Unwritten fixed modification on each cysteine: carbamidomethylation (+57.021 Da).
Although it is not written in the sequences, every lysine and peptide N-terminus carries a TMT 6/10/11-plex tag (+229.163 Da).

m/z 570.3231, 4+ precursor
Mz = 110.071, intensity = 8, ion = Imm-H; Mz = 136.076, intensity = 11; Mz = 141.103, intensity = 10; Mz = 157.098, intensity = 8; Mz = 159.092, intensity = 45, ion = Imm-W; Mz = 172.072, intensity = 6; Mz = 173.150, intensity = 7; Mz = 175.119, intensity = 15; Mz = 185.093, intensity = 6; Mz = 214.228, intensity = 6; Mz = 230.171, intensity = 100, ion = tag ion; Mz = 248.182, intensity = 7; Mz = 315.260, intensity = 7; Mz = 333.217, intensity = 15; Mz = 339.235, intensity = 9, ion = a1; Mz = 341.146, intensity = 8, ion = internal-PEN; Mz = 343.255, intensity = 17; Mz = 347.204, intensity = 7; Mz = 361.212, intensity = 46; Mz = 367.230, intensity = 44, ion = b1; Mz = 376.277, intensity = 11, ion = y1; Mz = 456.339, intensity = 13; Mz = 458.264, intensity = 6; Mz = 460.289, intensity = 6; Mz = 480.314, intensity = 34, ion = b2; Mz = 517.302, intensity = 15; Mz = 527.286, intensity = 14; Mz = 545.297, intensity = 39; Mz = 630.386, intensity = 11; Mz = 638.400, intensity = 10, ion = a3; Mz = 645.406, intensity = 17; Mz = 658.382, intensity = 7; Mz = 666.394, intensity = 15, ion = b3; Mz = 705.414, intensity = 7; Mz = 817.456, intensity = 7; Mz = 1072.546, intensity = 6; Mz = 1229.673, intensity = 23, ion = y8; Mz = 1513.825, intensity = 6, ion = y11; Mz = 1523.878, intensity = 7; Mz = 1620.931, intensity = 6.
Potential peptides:
1) HLWVGNLPENVREEK (very likely)
Modifications: only the fixed ones | Elemental formula: C97[13C]8H166N26[15N]2O28 | Calculated mass: 2277.2635 Da | Bonds covered: 6 of 14 | Order not fixed by the main ion series: G5-L7, P8-E14

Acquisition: Taxon: Homo sapiens. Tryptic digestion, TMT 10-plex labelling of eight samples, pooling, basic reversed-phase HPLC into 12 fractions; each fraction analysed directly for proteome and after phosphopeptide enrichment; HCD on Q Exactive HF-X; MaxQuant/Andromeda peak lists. For digestion, trypsin was used. Instrument of acquisition: Q Exactive HF-X. Processing: isotope clusters collapsed and converted to charge 1; other peaks left as measured.